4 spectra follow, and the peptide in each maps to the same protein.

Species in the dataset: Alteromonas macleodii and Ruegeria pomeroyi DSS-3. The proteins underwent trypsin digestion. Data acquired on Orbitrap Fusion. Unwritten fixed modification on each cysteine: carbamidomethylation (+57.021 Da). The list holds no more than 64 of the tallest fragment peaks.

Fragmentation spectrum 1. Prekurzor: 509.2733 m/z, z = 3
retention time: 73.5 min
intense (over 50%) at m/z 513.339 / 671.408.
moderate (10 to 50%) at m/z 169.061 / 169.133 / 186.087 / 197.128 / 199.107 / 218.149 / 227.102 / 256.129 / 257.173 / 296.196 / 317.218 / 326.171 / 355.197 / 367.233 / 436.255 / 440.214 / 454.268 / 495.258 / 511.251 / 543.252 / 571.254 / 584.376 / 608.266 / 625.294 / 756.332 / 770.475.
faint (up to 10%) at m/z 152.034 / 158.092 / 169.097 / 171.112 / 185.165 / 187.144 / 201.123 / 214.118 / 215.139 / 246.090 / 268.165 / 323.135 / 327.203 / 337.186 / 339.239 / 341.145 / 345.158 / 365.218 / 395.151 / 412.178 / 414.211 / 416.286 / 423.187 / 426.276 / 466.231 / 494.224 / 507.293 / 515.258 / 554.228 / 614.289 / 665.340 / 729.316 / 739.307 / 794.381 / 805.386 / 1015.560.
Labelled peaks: 158.092 is a2, 169.061 is b2-NH3, 169.097 is internal AP, 169.133 is internal PV-CO, 171.112 is internal VA, 186.087 is b2, 197.128 is internal PV, 199.107 is internal PE-CO, 201.123 is y2-NH3, 214.118 is internal VN, 218.149 is y2, 227.102 is internal PE, 246.090 is internal NM, 256.129 is internal SAP, 257.173 is y5²⁺, 268.165 is internal APV, 296.196 is internal PVV, 317.218 is y3, 323.135 is internal NPE-H2O, 326.171 is internal PEV, 327.203 is y7-H2O²⁺, 341.145 is internal NPE, 345.158 is internal VNM, 355.197 is internal VSAP, 367.233 is internal APVV, 395.151 is b4-NH3, 412.178 is b4, 416.286 is y4, 440.214 is internal NPEV, 494.224 is b5-NH3, 511.251 is b5, 513.339 is y5, 571.254 is internal PEVNM, 584.376 is y6, 608.266 is b6-NH3, 625.294 is b6, 671.408 is y7, 739.307 is b7-NH3, 756.332 is b7, 770.475 is y8, 1015.560 is y10
Suggested sequence: ANPEVNMVSAPVVAK (confidence 99%)

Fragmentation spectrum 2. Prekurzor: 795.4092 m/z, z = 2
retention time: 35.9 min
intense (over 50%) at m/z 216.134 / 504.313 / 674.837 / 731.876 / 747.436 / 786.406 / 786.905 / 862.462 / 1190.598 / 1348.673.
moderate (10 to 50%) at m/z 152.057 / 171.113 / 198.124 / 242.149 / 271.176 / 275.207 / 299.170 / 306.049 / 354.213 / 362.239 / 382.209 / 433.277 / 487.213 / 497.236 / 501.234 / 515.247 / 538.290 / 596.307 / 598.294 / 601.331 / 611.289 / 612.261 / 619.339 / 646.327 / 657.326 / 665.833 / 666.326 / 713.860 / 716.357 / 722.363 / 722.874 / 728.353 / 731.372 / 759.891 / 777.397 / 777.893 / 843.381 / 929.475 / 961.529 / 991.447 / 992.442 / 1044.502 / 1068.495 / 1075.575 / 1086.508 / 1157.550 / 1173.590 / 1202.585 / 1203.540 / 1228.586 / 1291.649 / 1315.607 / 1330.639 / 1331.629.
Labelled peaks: 171.113 is internal GI, 198.124 is internal SK-H2O, 216.134 is internal SK, 242.149 is b3, 271.176 is a4, 275.207 is y2, 299.170 is b4, 362.239 is y3, 382.209 is b5-H2O, 433.277 is y4, 497.236 is b6-H2O, 504.313 is y5, 515.247 is b6, 538.290 is y10²⁺, 601.331 is y6-H2O, 612.261 is b7-NH3, 619.339 is y6, 646.327 is y12²⁺, 665.833 is y13-H2O²⁺, 666.326 is y13-NH3²⁺, 674.837 is y13²⁺, 722.363 is b15²⁺, 722.874 is y14-NH3²⁺, 728.353 is b8, 731.372 is y14²⁺, 731.876 is y14²⁺ M+1, 747.436 is y7, 759.891 is y15²⁺, 786.406 is precursor-H2O²⁺, 786.905 is precursor-H2O²⁺ M+1, 843.381 is b9, 862.462 is y8, 961.529 is y9, 1068.495 is b11-H2O, 1075.575 is y10, 1086.508 is b11, 1157.550 is b12, 1190.598 is y11, 1228.586 is b13, 1291.649 is y12, 1315.607 is b14, 1348.673 is y13
Suggested sequence: AGIGTDNVDKDAASKK (confidence 99%)

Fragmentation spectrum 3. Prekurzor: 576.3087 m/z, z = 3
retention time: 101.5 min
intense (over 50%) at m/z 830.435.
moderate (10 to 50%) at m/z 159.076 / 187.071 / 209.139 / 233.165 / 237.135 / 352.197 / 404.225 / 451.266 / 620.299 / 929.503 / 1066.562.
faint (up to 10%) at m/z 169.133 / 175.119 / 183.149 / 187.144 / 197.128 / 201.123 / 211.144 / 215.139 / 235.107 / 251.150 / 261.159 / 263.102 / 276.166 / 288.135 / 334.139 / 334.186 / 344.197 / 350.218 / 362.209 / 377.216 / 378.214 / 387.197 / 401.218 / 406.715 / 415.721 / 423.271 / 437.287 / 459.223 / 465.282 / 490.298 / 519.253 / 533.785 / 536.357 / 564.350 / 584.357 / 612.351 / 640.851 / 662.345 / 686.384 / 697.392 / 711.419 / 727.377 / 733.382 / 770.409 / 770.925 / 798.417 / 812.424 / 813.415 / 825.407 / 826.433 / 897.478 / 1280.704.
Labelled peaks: 159.076 is a2, 169.133 is internal VP-CO, 175.119 is y1, 183.149 is internal PL-CO, 187.071 is b2, 187.144 is internal IT-CO, 197.128 is internal VP, 209.139 is internal HV-CO, 211.144 is internal PL, 215.139 is internal IT, 233.165 is internal FI-CO, 235.107 is internal DF-CO, 237.135 is internal HV, 251.150 is internal LH, 261.159 is internal FI, 263.102 is internal DF, 276.166 is y2, 334.139 is b3, 334.186 is internal HVP, 344.197 is internal FIT-H2O, 350.218 is internal LHV, 352.197 is internal TLH, 362.209 is internal FIT, 387.197 is y3-NH3, 404.225 is y3, 406.715 is y7-H2O²⁺, 415.721 is y7²⁺, 451.266 is internal TLHV, 465.282 is internal ITLH, 519.253 is y4, 533.785 is y9²⁺, 620.299 is y5, 640.851 is y11²⁺, 662.345 is b12²⁺, 697.392 is y12²⁺, 733.382 is y6, 770.925 is y13²⁺, 798.417 is b7, 812.424 is y7-H2O, 813.415 is y7-NH3, 830.435 is y7, 897.478 is b8, 929.503 is y8, 1066.562 is y9, 1280.704 is y11
Suggested sequence: ADFITLHVPLTDQTR (confidence 99%)

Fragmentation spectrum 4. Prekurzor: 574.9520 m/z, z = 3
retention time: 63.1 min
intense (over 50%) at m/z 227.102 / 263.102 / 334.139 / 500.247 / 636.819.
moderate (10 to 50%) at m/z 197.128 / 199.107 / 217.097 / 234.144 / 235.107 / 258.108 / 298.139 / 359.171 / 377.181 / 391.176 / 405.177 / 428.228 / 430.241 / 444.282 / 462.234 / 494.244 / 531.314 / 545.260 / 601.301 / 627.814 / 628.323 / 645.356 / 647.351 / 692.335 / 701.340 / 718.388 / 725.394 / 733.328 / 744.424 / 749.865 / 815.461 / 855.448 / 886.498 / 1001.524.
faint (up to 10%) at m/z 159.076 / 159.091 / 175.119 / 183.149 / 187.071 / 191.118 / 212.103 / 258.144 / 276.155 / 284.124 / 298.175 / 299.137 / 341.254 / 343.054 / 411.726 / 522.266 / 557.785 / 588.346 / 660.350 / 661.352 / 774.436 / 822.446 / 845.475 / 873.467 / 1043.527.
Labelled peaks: 159.091 is W immonium, 197.128 is a2, 258.144 is y2-H2O, 276.155 is y2, 298.139 is internal PEA, 428.228 is y7²⁺, 462.234 is y3, 500.247 is y14³⁺, 557.785 is y10²⁺, 601.301 is y11²⁺, 627.814 is y12-H2O²⁺, 636.819 is y12²⁺, 647.351 is y5, 692.335 is y13-H2O²⁺, 701.340 is y13²⁺, 718.388 is y6, 749.865 is y14²⁺, 855.448 is y7, 1043.527 is y9
Suggested sequence: [Gln->pyro-Glu]-QIPEASASTHAGKWEK (confidence 99%)

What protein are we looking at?
D-3-phosphoglycerate dehydrogenase (serA, Q5LN57, Ruegeria pomeroyi).

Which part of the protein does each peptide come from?
AGIGTDNVDKDAASKK (74-89), QIPEASASTHAGKWEK (118-133), ADFITLHVPLTDQTR (198-212), ANPEVNMVSAPVVAK (380-394).

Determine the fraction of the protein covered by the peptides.
12% coverage, from 62 of 531 residues.